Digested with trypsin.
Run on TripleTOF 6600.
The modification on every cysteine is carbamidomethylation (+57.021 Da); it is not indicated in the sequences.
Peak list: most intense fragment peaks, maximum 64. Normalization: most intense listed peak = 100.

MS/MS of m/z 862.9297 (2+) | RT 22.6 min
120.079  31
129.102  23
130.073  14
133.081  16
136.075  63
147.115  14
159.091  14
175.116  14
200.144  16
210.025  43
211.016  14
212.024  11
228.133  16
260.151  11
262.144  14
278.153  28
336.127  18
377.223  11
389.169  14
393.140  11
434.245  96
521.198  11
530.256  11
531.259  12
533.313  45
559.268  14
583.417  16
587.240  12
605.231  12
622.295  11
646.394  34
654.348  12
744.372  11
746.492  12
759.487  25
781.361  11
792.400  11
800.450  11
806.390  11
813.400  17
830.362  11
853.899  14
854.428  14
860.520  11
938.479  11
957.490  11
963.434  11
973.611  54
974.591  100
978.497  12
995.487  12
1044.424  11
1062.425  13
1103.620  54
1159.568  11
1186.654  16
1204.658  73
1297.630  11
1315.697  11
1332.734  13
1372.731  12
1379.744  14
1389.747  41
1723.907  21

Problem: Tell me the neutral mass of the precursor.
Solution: 1723.845 Da, from (m/z − 1.00728) × 2.

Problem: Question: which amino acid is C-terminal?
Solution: That is lysine (K).

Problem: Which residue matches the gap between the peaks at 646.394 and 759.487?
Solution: Spacing 113.093 -> leucine or isoleucine (L/I), residue mass 113.084.

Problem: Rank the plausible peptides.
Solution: DGYGQTENTLLVGVMK 0.99

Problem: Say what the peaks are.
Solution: {"434.245": "y_4", "1204.658": "y_11", "136.075": "immonium Y", "1103.620": "y_10", "533.313": "y_5", "1389.747": "y_13", "646.394": "y_6", "278.153": "y_2", "759.487": "y_7", "129.102": "y_1-H2O", "1186.654": "y_11-H2O", "147.115": "y_1", "854.428": "parent-NH3^2+", "1332.734": "y_12", "1062.425": "b_10-NH3", "605.231": "b_6-NH3", "1372.731": "y_13-NH3", "377.223": "y_3", "393.140": "b_4", "521.198": "b_5", "860.520": "y_8", "1315.697": "y_12-NH3"}

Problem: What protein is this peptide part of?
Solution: Acetyl-CoA synthetase (EC910_104154, A0A4R4BH07), residues 319 to 334 (other genes whose proteins hold it: 20).

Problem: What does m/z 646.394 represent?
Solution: m/z 646.394, ion y_6, the last 6 residues (LVGVMK), charge 1+.

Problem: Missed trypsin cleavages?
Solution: No.

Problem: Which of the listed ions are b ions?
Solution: b4 and b5.